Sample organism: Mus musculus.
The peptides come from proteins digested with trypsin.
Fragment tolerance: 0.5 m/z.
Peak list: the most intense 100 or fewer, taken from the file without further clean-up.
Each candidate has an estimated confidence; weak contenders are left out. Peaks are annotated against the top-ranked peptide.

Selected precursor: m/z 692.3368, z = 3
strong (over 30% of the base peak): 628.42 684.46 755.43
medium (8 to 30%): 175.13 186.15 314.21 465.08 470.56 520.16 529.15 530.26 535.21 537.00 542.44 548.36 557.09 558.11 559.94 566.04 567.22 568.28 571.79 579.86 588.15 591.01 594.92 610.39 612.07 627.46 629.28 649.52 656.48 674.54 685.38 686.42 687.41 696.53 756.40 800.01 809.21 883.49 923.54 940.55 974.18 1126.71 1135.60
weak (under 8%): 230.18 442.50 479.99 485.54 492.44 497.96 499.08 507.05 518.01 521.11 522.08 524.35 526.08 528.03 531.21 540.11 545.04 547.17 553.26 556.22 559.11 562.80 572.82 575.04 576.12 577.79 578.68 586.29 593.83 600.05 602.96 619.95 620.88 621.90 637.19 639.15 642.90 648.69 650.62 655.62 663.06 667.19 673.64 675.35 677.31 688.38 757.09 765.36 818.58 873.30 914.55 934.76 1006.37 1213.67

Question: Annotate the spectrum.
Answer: b_21-H2O+++ 628.42, y_9 755.43, y_8 684.46, y_7 627.46, y_20++ or y_11-NH3 923.54, y_8 isotope 685.38, y_18++ 809.21, b_11++ 568.28, y_6 530.26, b_14-H2O++ 687.41, y_9 isotope 756.40, y_21++ 974.18, b_14++ 696.53, y_12++ 535.21, b_11 1135.60, y_1 175.13, y_11 940.55, y_10 883.49, y_13 1126.71, y_14 1213.67

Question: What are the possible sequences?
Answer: KTTQSGQMSGEGKAGPPGGGSR, probability 0.99

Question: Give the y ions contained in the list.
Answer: y1, y6, y7, y8, y9, y10, y11, y12, y13, y14, y18 and y21.

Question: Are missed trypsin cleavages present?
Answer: The number of missed sites is 2: after K1 and K13.

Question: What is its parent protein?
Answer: Cleavage and polyadenylation specificity factor subunit 6 (Cpsf6, Q6NVF9), residues 173 to 194.

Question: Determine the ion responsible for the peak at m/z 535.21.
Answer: The ion y_12++ accounts for m/z 535.21: the last 12 residues (EGKAGPPGGGSR), charge 2+.